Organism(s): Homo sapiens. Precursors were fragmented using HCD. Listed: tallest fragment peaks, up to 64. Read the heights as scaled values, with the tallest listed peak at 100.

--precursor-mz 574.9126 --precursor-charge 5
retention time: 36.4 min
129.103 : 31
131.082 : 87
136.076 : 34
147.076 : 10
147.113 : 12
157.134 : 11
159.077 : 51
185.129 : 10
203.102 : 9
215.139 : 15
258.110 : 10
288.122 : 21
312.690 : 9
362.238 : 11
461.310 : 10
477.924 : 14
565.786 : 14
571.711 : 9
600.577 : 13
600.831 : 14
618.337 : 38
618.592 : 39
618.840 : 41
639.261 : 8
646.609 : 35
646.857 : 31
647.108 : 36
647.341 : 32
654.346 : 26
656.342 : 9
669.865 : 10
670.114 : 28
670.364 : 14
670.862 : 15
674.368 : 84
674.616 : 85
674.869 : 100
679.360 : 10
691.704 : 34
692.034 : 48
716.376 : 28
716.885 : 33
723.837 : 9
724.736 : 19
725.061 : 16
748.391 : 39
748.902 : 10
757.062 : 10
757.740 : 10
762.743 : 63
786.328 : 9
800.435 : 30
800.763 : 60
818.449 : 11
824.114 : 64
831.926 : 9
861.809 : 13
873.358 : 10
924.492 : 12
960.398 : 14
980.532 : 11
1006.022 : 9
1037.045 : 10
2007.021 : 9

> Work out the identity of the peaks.
147.113  y1 +K
362.238  y3 +SK
461.310  y4 +V
312.690  y5^2 +Y
723.837  y12^2
1037.045  y17^2
691.704  y17^3
724.736  y18^3 +V
762.743  y19^3 +N
800.435  y20^3 +L
824.114  y21^3 +A
861.809  y22^3 +L
159.077  b2 +SA
288.122  b3 +E
129.103  y1-H2O
131.082  a2
136.076  immonium Y
692.034  y17^3 iso1
800.763  y20^3 iso1

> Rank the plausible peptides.
SAELALNVITKKRKGYEDDDYVSKK 0.99

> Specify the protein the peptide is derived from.
Cyclin-H (CCNH, P51946), residues 282 to 306.

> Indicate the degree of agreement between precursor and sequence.
m/z calculated: 574.9110. Resulting error: +2.8 ppm.

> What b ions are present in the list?
b2 and b3.